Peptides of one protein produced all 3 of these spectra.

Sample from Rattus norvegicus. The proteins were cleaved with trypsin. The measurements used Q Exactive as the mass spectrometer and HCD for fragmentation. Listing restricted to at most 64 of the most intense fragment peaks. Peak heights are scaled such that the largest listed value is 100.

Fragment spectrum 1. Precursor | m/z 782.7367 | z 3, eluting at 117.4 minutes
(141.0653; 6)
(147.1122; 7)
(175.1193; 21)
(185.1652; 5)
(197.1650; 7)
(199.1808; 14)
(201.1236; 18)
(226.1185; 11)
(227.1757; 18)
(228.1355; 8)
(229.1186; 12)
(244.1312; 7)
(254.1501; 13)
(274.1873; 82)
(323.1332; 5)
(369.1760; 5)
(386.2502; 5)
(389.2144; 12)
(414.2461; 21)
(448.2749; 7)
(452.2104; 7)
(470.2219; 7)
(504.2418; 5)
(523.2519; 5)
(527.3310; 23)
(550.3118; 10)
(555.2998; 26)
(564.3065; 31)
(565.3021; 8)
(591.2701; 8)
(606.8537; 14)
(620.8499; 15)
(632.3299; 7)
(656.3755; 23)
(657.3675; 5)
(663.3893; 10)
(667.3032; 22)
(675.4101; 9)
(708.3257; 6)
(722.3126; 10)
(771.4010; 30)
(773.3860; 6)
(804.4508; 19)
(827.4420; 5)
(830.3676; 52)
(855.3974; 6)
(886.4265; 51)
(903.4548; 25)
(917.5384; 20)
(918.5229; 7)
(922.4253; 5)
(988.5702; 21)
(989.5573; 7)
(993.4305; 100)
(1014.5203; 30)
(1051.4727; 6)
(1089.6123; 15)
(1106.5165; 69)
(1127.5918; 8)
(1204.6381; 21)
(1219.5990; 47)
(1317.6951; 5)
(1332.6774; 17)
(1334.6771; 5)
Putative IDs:
* RSAVLEDDKLLLYYYDDVR (99%)
Labelled peaks:
(141.0653; 6) ?
(147.1122; 7) ?
(175.1193; 21) y1
(185.1652; 5) ?
(197.1650; 7) ?
(199.1808; 14) int(LL-CO)
(201.1236; 18) ?
(226.1185; 11) ?
(227.1757; 18) int(LL)
(228.1355; 8) ?
(229.1186; 12) ?
(244.1312; 7) int(DK)
(254.1501; 13) ?
(274.1873; 82) y2
(323.1332; 5) ?
(369.1760; 5) ?
(386.2502; 5) a4
(389.2144; 12) y3
(414.2461; 21) b4
(448.2749; 7) ?
(452.2104; 7) ?
(470.2219; 7) ?
(504.2418; 5) y4
(523.2519; 5) ?
(527.3310; 23) b5
(550.3118; 10) ?
(555.2998; 26) b10-H2O++
(564.3065; 31) b10++
(565.3021; 8) ?
(591.2701; 8) ?
(606.8537; 14) ?
(620.8499; 15) b11++
(632.3299; 7) ?
(656.3755; 23) b6
(657.3675; 5) ?
(663.3893; 10) ?
(667.3032; 22) y5
(675.4101; 9) ?
(708.3257; 6) ?
(722.3126; 10) ?
(771.4010; 30) b7
(773.3860; 6) ?
(804.4508; 19) ?
(827.4420; 5) ?
(830.3676; 52) y6
(855.3974; 6) ?
(886.4265; 51) b8
(903.4548; 25) ?
(917.5384; 20) ?
(918.5229; 7) ?
(922.4253; 5) ?
(988.5702; 21) ?
(989.5573; 7) ?
(993.4305; 100) y7
(1014.5203; 30) b9
(1051.4727; 6) ?
(1089.6123; 15) ?
(1106.5165; 69) y8
(1127.5918; 8) ?
(1204.6381; 21) ?
(1219.5990; 47) y9
(1317.6951; 5) ?
(1332.6774; 17) y10
(1334.6771; 5) ?

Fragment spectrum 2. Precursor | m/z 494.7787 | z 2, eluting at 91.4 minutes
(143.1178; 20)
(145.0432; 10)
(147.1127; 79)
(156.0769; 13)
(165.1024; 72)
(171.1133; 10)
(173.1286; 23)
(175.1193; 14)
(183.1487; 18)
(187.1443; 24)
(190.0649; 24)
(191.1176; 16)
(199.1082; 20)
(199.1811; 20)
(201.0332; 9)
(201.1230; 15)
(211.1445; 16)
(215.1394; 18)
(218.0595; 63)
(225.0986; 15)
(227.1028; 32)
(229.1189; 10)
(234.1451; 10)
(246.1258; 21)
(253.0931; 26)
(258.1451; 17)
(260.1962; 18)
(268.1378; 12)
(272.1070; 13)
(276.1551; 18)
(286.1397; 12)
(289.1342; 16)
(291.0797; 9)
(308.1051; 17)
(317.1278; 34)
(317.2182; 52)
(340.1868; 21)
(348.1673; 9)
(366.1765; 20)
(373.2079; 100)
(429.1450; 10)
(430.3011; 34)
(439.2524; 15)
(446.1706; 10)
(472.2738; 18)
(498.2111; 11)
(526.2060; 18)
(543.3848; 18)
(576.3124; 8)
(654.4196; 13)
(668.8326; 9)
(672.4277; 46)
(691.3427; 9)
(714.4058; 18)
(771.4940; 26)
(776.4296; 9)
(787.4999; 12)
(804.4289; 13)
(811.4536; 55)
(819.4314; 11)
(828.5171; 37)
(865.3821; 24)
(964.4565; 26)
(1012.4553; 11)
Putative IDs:
* C[Carbamidomethyl]GVEIIGLK (99%)
Labelled peaks:
(143.1178; 20) ?
(145.0432; 10) ?
(147.1127; 79) y1
(156.0769; 13) ?
(165.1024; 72) ?
(171.1133; 10) ?
(173.1286; 23) ?
(175.1193; 14) ?
(183.1487; 18) ?
(187.1443; 24) ?
(190.0649; 24) a2
(191.1176; 16) ?
(199.1082; 20) ?
(199.1811; 20) ?
(201.0332; 9) ?
(201.1230; 15) ?
(211.1445; 16) ?
(215.1394; 18) ?
(218.0595; 63) b2
(225.0986; 15) ?
(227.1028; 32) ?
(229.1189; 10) ?
(234.1451; 10) ?
(246.1258; 21) ?
(253.0931; 26) ?
(258.1451; 17) ?
(260.1962; 18) y2
(268.1378; 12) ?
(272.1070; 13) ?
(276.1551; 18) ?
(286.1397; 12) int(GVE)
(289.1342; 16) a3
(291.0797; 9) ?
(308.1051; 17) ?
(317.1278; 34) b3
(317.2182; 52) y3
(340.1868; 21) ?
(348.1673; 9) ?
(366.1765; 20) ?
(373.2079; 100) ?
(429.1450; 10) ?
(430.3011; 34) y4
(439.2524; 15) ?
(446.1706; 10) b4
(472.2738; 18) ?
(498.2111; 11) ?
(526.2060; 18) ?
(543.3848; 18) y5
(576.3124; 8) ?
(654.4196; 13) y6-H2O
(668.8326; 9) ?
(672.4277; 46) y6
(691.3427; 9) ?
(714.4058; 18) ?
(771.4940; 26) y7
(776.4296; 9) ?
(787.4999; 12) ?
(804.4289; 13) ?
(811.4536; 55) ?
(819.4314; 11) ?
(828.5171; 37) y8
(865.3821; 24) ?
(964.4565; 26) ?
(1012.4553; 11) ?
Looks chimeric with: FC[Carbamidomethyl]LDHPLEVPEK/3 at m/z 495.25, with y2 at 276.16, b2 at 308.11, y3 at 373.21, y4 at 472.27, y6 at 714.41, y7 at 811.45, b8 at 1012.46

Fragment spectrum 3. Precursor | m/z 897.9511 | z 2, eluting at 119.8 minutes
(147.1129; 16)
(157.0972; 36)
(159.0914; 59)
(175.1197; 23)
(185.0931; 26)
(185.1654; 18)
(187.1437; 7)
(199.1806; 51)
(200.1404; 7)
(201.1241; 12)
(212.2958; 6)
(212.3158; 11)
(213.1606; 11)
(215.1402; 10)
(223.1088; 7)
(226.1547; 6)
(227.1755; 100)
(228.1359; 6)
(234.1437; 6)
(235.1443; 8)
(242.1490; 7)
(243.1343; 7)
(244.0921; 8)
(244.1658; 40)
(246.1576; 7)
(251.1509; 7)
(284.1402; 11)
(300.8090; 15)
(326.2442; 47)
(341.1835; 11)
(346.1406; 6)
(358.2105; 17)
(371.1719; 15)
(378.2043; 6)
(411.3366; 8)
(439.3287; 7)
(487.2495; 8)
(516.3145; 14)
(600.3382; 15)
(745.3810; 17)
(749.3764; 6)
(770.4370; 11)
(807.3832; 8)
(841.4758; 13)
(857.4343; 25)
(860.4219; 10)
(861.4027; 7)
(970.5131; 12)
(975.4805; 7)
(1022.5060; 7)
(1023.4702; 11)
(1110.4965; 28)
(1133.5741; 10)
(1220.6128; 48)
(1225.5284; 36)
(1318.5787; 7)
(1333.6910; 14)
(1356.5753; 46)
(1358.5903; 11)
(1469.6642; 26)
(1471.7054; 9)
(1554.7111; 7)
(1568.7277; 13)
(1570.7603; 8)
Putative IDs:
* IIVIMDSYDNDLVER (99%)
Labelled peaks:
(147.1129; 16) ?
(157.0972; 36) ?
(159.0914; 59) ?
(175.1197; 23) y1
(185.0931; 26) ?
(185.1654; 18) ?
(187.1437; 7) ?
(199.1806; 51) a2
(200.1404; 7) ?
(201.1241; 12) ?
(212.2958; 6) ?
(212.3158; 11) ?
(213.1606; 11) ?
(215.1402; 10) ?
(223.1088; 7) ?
(226.1547; 6) ?
(227.1755; 100) b2
(228.1359; 6) ?
(234.1437; 6) ?
(235.1443; 8) ?
(242.1490; 7) ?
(243.1343; 7) ?
(244.0921; 8) ?
(244.1658; 40) ?
(246.1576; 7) ?
(251.1509; 7) ?
(284.1402; 11) ?
(300.8090; 15) ?
(326.2442; 47) b3
(341.1835; 11) ?
(346.1406; 6) ?
(358.2105; 17) ?
(371.1719; 15) ?
(378.2043; 6) ?
(411.3366; 8) a4
(439.3287; 7) b4
(487.2495; 8) ?
(516.3145; 14) y4
(600.3382; 15) ?
(745.3810; 17) y6
(749.3764; 6) ?
(770.4370; 11) ?
(807.3832; 8) ?
(841.4758; 13) ?
(857.4343; 25) ?
(860.4219; 10) y7
(861.4027; 7) ?
(970.5131; 12) ?
(975.4805; 7) ?
(1022.5060; 7) ?
(1023.4702; 11) y8
(1110.4965; 28) y9
(1133.5741; 10) ?
(1220.6128; 48) ?
(1225.5284; 36) y10
(1318.5787; 7) ?
(1333.6910; 14) ?
(1356.5753; 46) y11
(1358.5903; 11) ?
(1469.6642; 26) y12
(1471.7054; 9) ?
(1554.7111; 7) ?
(1568.7277; 13) y13
(1570.7603; 8) ?
Looks chimeric with: SPWSM[Oxidation]DENLM[Oxidation]HISYEAGILENPK/3 at m/z 898.41, with y1 at 147.11, b2 at 185.09, y2 at 244.17, y3 at 358.21, b3 at 371.17, y4 at 487.25, y5 at 600.34, y7 at 770.44, y8 at 841.48, y11 at 1220.61

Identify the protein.
Long-chain-fatty-acid--CoA ligase 1 (Acsl1, P18163).

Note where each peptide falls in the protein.
RSAVLEDDKLLLYYYDDVR (73-91), IIVIMDSYDNDLVER (224-238), CGVEIIGLK (242-250).

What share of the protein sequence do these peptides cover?
The peptides cover 43 of the 699 residues, i.e. 6%.